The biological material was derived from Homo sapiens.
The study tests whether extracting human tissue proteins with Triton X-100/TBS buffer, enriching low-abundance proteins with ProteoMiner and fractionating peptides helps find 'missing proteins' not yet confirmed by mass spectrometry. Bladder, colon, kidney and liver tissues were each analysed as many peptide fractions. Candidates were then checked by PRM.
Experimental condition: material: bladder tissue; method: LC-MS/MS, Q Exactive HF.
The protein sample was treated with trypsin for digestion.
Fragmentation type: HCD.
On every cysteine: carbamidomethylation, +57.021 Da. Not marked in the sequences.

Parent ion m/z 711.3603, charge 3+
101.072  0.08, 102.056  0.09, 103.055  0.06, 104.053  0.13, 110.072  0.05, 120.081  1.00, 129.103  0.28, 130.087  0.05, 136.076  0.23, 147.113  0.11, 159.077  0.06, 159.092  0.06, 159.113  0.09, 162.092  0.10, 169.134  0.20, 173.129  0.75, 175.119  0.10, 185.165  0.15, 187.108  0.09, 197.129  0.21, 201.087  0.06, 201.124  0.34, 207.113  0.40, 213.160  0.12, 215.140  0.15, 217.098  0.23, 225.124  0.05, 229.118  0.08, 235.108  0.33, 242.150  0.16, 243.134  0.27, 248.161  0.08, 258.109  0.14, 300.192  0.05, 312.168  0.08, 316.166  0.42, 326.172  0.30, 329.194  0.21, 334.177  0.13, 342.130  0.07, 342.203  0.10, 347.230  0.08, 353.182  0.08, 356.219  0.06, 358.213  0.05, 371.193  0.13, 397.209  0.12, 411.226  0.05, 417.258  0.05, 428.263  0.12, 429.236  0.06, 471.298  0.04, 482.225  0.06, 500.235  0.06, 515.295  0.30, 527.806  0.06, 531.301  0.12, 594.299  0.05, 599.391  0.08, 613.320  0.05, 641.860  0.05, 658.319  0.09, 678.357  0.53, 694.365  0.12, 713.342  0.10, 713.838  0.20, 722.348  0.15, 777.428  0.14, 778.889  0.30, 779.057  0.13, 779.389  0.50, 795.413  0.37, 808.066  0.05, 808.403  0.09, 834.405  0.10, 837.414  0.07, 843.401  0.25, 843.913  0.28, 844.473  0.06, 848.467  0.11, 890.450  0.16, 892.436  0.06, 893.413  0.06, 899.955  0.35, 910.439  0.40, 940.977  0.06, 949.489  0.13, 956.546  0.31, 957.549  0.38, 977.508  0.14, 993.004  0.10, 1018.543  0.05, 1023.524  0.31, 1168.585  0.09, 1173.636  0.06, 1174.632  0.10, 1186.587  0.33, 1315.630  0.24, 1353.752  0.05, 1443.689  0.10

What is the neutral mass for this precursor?
The m/z less the proton mass (1.00728), all multiplied by 3, is 2131.059 Da.

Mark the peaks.
y1 = 147.113, y3 = 417.258, y4 = 531.301, y5 = 694.365, y6 = 795.413, y7 = 910.439, y8 = 1023.524, y9 = 1186.587, y10 = 1315.630, y10++ = 658.319, y11 = 1443.689, y11++ = 722.348, y12++ = 778.889, y14++ = 899.955, y15++ = 949.489, y16++ = 993.004, b2 = 235.108, b3 = 334.177, y1-H2O = 129.103, y1-NH3 = 130.087, y7-H2O = 892.436, y7-NH3 = 893.413, y9-H2O = 1168.585, y11-H2O++ = 713.342, y11-NH3++ = 713.838, y13-H2O++ = 834.405, y15-NH3++ = 940.977, b2-H2O = 217.098, b3-H2O = 316.166, a2 = 207.113, internal SV-CO = 159.113, internal VL-CO = 185.165, internal SV = 187.108, internal LD-CO = 201.124, internal VL = 213.160, internal LE-CO = 215.140, internal LE-H2O = 225.124, internal LD = 229.118, internal LQ = 242.150, internal LE = 243.134, internal QE = 258.109, internal SVL = 300.192, internal VLE = 342.203, internal ELQ-H2O = 353.182, internal LEL = 356.219, internal ELQ = 371.193, internal SVLE = 429.236, internal ELQE = 500.235, Q immonium = 101.072, E immonium = 102.056, F immonium = 120.081, Y immonium = 136.076, y12++ M+1 = 779.389

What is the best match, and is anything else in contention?
FSVLELQEYLDTYNNRK - high, 99%

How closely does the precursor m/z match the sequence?
By calculation the m/z is 711.3601, which means an error of +0.2 ppm.

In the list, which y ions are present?
y1, y3, y4, y5, y6, y7, y8, y9, y10, y11, y12, y14, y15 and y16.